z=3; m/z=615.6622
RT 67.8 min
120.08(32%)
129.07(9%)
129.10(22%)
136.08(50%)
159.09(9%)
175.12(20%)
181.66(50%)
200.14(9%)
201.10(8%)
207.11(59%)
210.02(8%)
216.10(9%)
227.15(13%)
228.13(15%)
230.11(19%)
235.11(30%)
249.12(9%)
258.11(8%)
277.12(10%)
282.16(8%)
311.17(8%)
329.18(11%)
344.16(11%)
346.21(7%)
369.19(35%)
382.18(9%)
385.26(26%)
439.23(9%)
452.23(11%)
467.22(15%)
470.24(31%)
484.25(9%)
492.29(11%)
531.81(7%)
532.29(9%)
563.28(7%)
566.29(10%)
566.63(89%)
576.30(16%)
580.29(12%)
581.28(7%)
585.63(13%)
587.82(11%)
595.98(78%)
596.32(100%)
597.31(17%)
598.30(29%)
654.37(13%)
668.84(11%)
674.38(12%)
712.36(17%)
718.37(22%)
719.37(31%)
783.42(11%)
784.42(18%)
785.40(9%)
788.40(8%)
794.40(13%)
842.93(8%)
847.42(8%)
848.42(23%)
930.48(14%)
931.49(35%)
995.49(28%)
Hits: unassigned
Measured neutral mass: 1843.965 Da

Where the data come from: Sample origin: Mus musculus. Sample details: material: keratinocytes; genotype: Cre-inducible TurboID-MAP3K1 transgenic. The protein sample was treated with trypsin for digestion. MS/MS on Orbitrap Eclipse, fragmentation by HCD.